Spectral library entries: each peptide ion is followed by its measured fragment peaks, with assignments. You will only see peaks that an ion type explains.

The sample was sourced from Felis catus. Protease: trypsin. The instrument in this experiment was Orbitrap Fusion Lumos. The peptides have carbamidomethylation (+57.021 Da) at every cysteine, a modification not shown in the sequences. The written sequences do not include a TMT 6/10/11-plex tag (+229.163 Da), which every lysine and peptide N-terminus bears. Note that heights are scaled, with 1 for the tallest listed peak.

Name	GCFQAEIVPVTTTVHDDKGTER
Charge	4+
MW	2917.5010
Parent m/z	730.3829
#m/z,height,label
1186.599,0.09,y8
1134.575,0.10,b8
1049.539,0.04,y7
1035.509,0.23,b7
1007.515,0.04,a7
999.047,0.04,y16++
942.502,0.11,y15++
934.513,0.07,y6
922.426,0.74,b6
894.435,0.07,a6
892.968,1.00,y14++
884.459,0.08,y14-NH3++
883.962,0.06,y14-H2O++
844.442,0.11,y13++
819.486,0.13,y5
794.908,0.31,y12++
793.385,0.17,b5
785.904,0.03,y12-H2O++
765.389,0.03,a5
744.384,0.12,y11++
722.348,0.24,b4
693.861,0.06,y10++
643.337,0.06,y9++
595.649,0.05,y14+++
594.291,0.12,b3
593.803,0.09,y8++
467.760,0.03,y6++
447.221,0.10,b2
410.247,0.03,y5++
298.175,0.03,internal-PVT
230.169,0.05,tag ion
201.086,0.06,internal-AE
197.128,0.07,internal-VP
175.118,0.07,y1
169.133,0.11,internal-VP-CO
120.080,0.06,imm. F
102.055,0.03,imm. E
Match probability: 99%

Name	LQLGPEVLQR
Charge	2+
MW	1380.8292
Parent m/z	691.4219
#m/z,height,label
1079.665,0.21,b8
1039.589,0.45,y9
1022.568,0.10,y9-NH3
966.581,0.37,b7
938.592,0.10,a7
911.531,0.37,y8
867.515,0.44,b6
798.447,0.32,y7
741.424,0.09,y6
682.907,0.17,parent-NH3++
682.415,0.13,parent-H2O++
641.419,0.33,b4
584.399,0.24,b3
515.330,0.23,y4
471.313,0.42,b2
443.321,0.10,a2
416.261,0.07,y3
343.254,0.44,b1
326.172,0.09,internal-PEV
315.259,0.27,a1
303.177,0.06,y2
286.151,0.10,y2-NH3
284.124,0.06,internal-GPE
242.150,0.08,internal-QL
230.170,1.00,tag ion
227.102,0.11,internal-PE
175.118,0.39,y1
Match probability: 99%

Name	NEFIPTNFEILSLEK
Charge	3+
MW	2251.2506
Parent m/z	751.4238
#m/z,height,label
1434.739,0.02,b10
1321.658,0.09,b9
1192.613,0.03,b8
1060.650,0.03,y7
1045.550,0.17,b7
931.603,0.06,y6
931.506,0.07,b6
913.498,0.03,b6-H2O
818.517,0.23,y5
800.509,0.03,y5-H2O
733.407,1.00,b4
705.431,0.45,y4
702.343,0.02,internal-PTNFEI
687.424,0.04,y4-H2O
620.323,0.36,b3
618.402,0.20,y3
592.328,0.03,a3
589.261,0.12,internal-PTNFE
505.318,0.45,y2
487.308,0.05,y2-H2O
473.255,0.09,b2
460.218,0.04,internal-PTNF
391.161,0.04,internal-NFE
376.275,0.30,y1
344.212,0.03,b1
313.150,0.10,internal-PTN
295.140,0.08,internal-PTN-H2O
277.118,0.05,internal-EF
262.118,0.03,internal-NF
243.134,0.02,internal-EI
230.170,0.18,tag ion
215.139,0.02,internal-EI-CO
201.123,0.03,internal-LS
199.107,0.02,internal-PT
181.097,0.04,internal-PT-H2O
173.128,0.02,internal-LS-CO
120.080,0.17,imm. F
102.055,0.02,imm. E
Match probability: 99%